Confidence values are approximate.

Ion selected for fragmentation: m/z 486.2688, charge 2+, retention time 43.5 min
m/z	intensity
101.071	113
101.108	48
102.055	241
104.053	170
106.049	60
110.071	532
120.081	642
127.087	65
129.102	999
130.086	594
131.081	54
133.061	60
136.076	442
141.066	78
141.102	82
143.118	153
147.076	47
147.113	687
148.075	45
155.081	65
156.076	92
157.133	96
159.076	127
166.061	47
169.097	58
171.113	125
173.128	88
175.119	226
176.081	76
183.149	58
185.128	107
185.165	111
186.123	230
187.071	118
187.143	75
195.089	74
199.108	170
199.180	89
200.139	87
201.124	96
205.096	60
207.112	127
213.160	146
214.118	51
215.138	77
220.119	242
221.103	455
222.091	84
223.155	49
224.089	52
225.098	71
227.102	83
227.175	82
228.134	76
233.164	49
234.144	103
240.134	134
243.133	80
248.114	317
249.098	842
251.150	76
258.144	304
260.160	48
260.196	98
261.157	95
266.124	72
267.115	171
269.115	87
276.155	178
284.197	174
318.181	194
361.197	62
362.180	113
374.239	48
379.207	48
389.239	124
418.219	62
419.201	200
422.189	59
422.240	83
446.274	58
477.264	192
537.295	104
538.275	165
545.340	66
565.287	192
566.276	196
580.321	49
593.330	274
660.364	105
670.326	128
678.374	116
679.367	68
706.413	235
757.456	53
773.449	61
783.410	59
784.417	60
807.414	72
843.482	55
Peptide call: QHLGFLEK
Conf.: very high, 99%
Other possibilities: -
Mods: none; Precursor mass error: -0.6 ppm; Intensity explained: 56%; Taxon: Drosophila melanogaster; Neutral mass: 970.523 Da; Order not shown by the fragments: G4-F5
Marked peaks: a1 (101.07) | K immonium (101.11) | E immonium (102.06) | H immonium (110.07) | F immonium (120.08) | y1-H2O (129.10) | y1-NH3 (130.09) | internal-LG-CO (143.12) | y1 (147.11) | internal-LG (171.11) | internal-GF (205.10) | internal-LE-CO (215.14) | internal-HL-CO (223.16) | internal-FL-CO (233.16) | internal-LE (243.13) | b2-H2O (248.11) | b2-NH3 (249.10) | internal-HL (251.15) | y2-H2O (258.14) | internal-FL (261.16) | b2 (266.12) | y2 (276.16) | internal-LGF (318.18) | b3-H2O (361.20) | b3-NH3 (362.18) | b3 (379.21) | y3 (389.24) | b4-H2O (418.22) | b4-NH3 (419.20) | y7^2+ (422.24) | precursor-H2O^2+ (477.26) | b5-H2O (565.29) | b5-NH3 (566.28) | y5 (593.33) | b6-H2O (678.37) | y6 (706.41) | b7-H2O (807.41)

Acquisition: Organism: Drosophila melanogaster. The peptides result from digestion with trypsin. Spectra were acquired by HCD fragmentation; the instrument was Q Exactive.